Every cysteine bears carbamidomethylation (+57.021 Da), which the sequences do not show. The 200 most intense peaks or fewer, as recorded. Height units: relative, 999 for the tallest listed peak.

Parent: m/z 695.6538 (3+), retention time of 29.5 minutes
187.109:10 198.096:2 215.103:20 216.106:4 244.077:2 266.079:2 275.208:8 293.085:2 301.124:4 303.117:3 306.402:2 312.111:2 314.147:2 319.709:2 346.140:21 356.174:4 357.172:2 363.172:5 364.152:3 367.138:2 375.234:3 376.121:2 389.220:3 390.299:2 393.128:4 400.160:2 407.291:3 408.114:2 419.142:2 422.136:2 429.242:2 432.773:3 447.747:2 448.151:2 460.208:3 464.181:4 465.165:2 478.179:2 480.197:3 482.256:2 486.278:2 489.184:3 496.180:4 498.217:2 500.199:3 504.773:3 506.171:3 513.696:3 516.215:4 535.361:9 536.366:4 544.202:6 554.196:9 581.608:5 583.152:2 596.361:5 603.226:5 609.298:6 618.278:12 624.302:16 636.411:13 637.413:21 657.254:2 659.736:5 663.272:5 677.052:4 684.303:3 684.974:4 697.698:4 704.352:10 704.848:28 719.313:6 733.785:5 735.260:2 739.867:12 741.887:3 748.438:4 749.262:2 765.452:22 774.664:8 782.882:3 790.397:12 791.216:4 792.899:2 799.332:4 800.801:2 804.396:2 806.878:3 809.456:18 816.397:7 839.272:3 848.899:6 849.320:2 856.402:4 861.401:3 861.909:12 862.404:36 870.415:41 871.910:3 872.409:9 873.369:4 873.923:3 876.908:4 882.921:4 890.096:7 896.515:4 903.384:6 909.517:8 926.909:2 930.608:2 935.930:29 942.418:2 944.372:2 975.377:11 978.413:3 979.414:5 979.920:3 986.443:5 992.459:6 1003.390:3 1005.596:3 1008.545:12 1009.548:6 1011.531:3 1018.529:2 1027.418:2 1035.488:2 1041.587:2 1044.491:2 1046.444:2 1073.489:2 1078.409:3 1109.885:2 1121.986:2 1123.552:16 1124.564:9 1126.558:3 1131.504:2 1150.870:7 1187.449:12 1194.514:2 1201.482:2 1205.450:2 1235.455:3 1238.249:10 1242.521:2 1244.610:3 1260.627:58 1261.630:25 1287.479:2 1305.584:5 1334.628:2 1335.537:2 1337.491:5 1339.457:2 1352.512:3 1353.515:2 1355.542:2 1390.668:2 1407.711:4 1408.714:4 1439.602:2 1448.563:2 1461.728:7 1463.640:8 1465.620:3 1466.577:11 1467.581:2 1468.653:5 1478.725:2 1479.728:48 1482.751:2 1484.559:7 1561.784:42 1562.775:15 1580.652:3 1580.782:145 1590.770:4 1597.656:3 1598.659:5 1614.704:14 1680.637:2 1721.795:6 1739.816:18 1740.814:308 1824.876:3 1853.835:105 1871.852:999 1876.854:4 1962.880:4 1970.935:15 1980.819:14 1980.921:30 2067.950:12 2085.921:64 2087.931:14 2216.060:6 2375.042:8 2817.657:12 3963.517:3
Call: DVMCTAFHDNEETFLKK
How sure: 0.99
Chemical formula: C90H137N23O30S2
Calculated monoisotopic mass: 2083.9343 Da
Precursor error: +2.5 ppm
Share of listed intensity explained: 20%
Backbone bonds with an ion: 14 of 16
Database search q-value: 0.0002
Protein's organism: Homo sapiens
Specificity: one end was not made by the enzyme
Residues whose order the peaks leave open: D1-V2
Peak labels: 187.109 = a2; 215.103 = b2; 216.106 = b2 isotope; 275.208 = y2; 346.140 = b3; 447.747 = y7++; 478.179 = a4; 504.773 = y8++; 506.171 = b4; 535.361 = y4; 536.366 = y4 isotope; 636.411 = y5; 704.352 = y11++; 739.867 = y12++; 748.438 = y6-NH3; 765.452 = y6; 790.397 = y13++; 849.320 = b14++; 861.401 = y14-H2O++; 861.909 = y14-NH3++; 870.415 = y14++; 926.909 = y15-H2O++; 935.930 = y15++; 944.372 = b8-H2O; 1008.545 = y8; 1009.548 = y8 isotope; 1123.552 = y9; 1124.564 = y9 isotope; 1260.627 = y10; 1261.630 = y10 isotope; 1390.668 = y11-NH3; 1407.711 = y11; 1408.714 = y11 isotope; 1461.728 = y12-NH3; 1478.725 = y12; 1561.784 = y13-H2O; 1562.775 = y13-H2O isotope; 1680.637 = b14-NH3; 1721.795 = y14-H2O; 1739.816 = y14; 1853.835 = y15-NH3

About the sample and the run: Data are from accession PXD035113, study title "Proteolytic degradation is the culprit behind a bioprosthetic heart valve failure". Sample from Homo sapiens. Protein digestion was performed with trypsin. For these measurements the instrument was maXis.